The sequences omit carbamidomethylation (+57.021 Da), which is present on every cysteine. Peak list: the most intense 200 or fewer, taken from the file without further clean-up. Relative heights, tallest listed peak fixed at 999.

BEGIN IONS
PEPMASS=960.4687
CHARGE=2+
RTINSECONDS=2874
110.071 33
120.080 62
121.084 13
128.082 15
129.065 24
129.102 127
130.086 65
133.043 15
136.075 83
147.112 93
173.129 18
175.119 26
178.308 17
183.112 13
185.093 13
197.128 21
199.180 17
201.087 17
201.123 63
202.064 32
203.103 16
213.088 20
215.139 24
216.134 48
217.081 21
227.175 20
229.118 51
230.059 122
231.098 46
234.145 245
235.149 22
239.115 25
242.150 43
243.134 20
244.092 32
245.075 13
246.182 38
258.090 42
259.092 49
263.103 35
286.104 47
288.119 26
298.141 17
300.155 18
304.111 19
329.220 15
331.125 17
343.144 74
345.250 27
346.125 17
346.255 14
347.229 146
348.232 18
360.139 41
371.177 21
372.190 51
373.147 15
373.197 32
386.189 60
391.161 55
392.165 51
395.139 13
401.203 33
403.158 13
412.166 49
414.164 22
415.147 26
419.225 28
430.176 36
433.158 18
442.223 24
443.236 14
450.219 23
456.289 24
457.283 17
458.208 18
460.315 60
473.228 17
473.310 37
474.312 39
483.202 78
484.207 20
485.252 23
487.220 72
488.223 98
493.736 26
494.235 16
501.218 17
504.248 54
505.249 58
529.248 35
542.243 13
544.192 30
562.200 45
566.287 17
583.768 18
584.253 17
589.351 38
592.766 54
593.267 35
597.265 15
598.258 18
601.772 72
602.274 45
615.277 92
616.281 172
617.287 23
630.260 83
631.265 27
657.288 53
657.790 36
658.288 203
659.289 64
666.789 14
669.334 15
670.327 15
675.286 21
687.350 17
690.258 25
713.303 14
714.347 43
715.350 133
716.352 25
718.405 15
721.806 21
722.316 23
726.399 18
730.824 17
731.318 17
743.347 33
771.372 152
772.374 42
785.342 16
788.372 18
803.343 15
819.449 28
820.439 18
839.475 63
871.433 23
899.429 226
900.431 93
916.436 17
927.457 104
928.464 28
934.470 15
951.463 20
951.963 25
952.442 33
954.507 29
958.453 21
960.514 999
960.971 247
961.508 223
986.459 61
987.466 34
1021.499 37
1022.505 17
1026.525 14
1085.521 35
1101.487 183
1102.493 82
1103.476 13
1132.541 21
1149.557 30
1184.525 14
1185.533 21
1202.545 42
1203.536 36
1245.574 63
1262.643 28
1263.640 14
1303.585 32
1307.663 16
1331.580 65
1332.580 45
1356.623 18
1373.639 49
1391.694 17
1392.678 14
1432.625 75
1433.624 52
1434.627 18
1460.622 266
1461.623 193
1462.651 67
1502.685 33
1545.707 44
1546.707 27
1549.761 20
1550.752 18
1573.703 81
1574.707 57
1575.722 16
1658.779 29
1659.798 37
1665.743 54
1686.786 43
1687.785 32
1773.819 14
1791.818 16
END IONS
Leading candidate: M[Oxidation]QLS[Dehydrated]AELQSDTEEILSK (40%) / M[Oxidation]QLSAE[Dehydrated]LQSDTEEILSK (40%)
The doubt is over which residue is modified.
Observed mass: 1918.923 Da
Peak annotations under the best match: 147.112: y1, 234.145: y2, 347.229: y3, 460.315: y4, 589.351: y5, 718.405: y6, 819.449: y7, 934.470: y8, 1021.499: y9, 1149.557: y10, 1262.643: y11, 1391.694: y12, 458.208: b4, 529.248: b5, 658.288: b6, 771.372: b7, 899.429: b8, 986.459: b9, 1101.487: b10, 1202.545: b11, 1331.580: b12, 1460.622: b13, 1573.703: b14, 1686.786: b15, 1773.819: b16, 129.102: y1-H2O, 130.086: y1-NH3, 216.134: y2-H2O, 329.220: y3-H2O, 1132.541: y10-NH3, 566.287: y10-H2O^2+, 687.350: y12-H2O^2+, 258.090: b2-H2O, 371.177: b3-H2O, 1184.525: b11-H2O, 871.433: a8, 1303.585: a12, 1432.625: a13, 1545.707: a14, 928.464: prec-CH4SO^2+, 951.463: prec-H2O^2+, 331.125: int QSD, 346.125: int DTE, 360.139: int TEE, 433.158: int SDTE, 235.149: y2 13C, 348.232: y3 13C, 659.289: b6 13C, 772.374: b7 13C, 900.431: b8 13C, 951.963: prec-H2O^2+ 13C, 987.466: b9 13C, 1022.505: y9 13C, 1102.493: b10 13C, 1263.640: y11 13C, 1332.580: b12 13C, 1433.624: a13 13C, 1434.627: a13 13C2, 1461.623: b13 13C, 1546.707: a14 13C, 1574.707: b14 13C, 1575.722: b14 13C2, 1687.785: b15 13C

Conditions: This one is from Homo sapiens. HEK293T cells overexpressing Flag-tagged Amuc_2172 or control vector; anti-Flag magnetic bead immunoprecipitation; LC-MS/MS on Orbitrap Fusion Lumos. Experimental condition: strain: HEK293T; material: cells; genotype: overexpression of Flag-tagged Amuc_2172; treatment: bait: Flag-Amuc_2172; extract: anti-Flag immunoprecipitation. Digestion of the proteins employed trypsin. Recorded with HCD fragmentation (instrument: Orbitrap Fusion Lumos).